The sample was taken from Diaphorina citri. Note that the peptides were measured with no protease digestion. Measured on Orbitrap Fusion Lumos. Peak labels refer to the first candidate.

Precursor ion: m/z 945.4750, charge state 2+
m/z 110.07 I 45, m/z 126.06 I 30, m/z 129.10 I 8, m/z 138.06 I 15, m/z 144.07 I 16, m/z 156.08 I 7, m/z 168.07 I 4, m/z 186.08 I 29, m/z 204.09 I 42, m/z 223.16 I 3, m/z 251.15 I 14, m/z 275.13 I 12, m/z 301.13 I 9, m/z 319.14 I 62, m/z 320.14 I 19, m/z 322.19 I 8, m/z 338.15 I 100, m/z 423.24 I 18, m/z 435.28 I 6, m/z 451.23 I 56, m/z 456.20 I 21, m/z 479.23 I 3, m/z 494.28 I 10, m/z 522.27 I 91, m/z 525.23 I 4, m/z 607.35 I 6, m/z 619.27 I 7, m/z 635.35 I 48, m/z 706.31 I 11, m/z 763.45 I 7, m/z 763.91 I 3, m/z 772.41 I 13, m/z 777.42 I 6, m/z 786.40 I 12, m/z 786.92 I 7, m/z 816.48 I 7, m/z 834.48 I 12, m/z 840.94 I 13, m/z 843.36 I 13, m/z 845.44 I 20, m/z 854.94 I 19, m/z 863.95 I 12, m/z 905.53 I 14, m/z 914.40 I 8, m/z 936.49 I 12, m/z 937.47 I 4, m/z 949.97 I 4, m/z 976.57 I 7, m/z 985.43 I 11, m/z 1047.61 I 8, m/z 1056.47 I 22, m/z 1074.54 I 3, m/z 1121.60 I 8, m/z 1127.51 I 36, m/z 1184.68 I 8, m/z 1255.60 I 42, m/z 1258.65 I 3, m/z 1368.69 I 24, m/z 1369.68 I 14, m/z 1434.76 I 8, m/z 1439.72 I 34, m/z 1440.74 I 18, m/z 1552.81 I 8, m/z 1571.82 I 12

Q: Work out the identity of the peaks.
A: 319.14 y2 +HY, 456.20 y3 +H, 619.27 y4 +Y, 706.31 y5 +S, 843.36 y6 +H, 914.40 y7 +A, 985.43 y8 +A, 1056.47 y9 +A, 1127.51 y10 +A, 1255.60 y11 +K, 1368.69 y12 +I, 1439.72 y13 +A, 1552.81 y14 +L, 845.44 y15++ +H, 338.15 b3 +AEH, 451.23 b4 +L, 522.27 b5 +A, 635.35 b6 +I, 763.45 b7 +K, 834.48 b8 +A, 905.53 b9 +A, 976.57 b10 +A, 1047.61 b11 +A, 1184.68 b12 +H, 1434.76 b14 +SY, 1571.82 b15 +H, 786.40 b15++, 854.94 b16++ +H, 301.13 y2-H2O, 320.14 b3-H2O, 816.48 b8-H2O, 777.42 b15-H2O++, 423.24 a4, 494.28 a5, 223.16 internal HL-CO, 251.15 internal HL, 275.13 internal HH, 322.19 internal HLA, 435.28 internal HLAI, 525.23 internal HSYH, 110.07 Imm-H

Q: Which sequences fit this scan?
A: AEHLAIKAAAAHSYHHY - confident

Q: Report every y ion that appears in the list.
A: y2, y3, y4, y5, y6, y7, y8, y9, y10, y11, y12, y13, y14 and y15.